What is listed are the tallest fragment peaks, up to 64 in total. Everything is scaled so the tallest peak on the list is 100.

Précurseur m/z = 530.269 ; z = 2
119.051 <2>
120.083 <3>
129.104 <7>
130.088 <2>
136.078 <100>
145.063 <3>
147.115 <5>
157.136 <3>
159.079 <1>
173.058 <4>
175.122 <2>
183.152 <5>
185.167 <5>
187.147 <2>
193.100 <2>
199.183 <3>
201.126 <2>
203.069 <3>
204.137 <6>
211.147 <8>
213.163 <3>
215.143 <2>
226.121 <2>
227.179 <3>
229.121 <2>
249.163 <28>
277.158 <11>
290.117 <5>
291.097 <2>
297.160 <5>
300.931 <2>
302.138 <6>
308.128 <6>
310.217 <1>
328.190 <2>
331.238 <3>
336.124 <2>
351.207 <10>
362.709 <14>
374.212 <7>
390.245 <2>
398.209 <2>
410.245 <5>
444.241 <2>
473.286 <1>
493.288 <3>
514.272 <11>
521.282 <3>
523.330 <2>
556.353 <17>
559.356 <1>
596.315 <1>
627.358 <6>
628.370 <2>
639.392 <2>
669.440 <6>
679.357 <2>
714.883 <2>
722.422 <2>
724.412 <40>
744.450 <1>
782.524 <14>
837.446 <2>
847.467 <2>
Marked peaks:
147.12 → y(1) +K
204.14 → y(2) +G
351.21 → y(3) +F
514.27 → y(4) +Y
627.36 → y(5) +L
724.41 → y(6) +P
362.71 → y(6)^2+
444.24 → y(7)^2+ +Y
173.06 → b(2) +N[+0.9840]G
336.12 → b(3) +Y
129.10 → y(1)-H2O
130.09 → y(1)-NH3
145.06 → a(2)
308.13 → a(3)
183.15 → internal PL-CO
211.15 → internal PL
249.16 → internal LY-CO
277.16 → internal LY
374.21 → internal YPL
521.28 → internal PLYF
120.08 → Imm-F
136.08 → Imm-Y
Potential peptides:
1) N[+0.9840]GYPLYFGK - 98%
Mods: deamidation on N1 | Calculated monoisotopic mass: 1058.5073 Da | Matched intensity: 68% | Backbone bonds with an ion: 7 of 8

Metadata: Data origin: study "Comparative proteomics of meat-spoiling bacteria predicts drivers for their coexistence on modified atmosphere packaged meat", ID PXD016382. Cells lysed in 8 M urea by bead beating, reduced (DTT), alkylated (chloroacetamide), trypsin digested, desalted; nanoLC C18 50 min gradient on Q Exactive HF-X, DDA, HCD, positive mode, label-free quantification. Sample conditions: material: bacterial cells; medium: meat simulation medium; time: exponential growth phase. Proteins were proteolysed with trypsin. The measurements used Q Exactive HF-X as the mass spectrometer and HCD for fragmentation.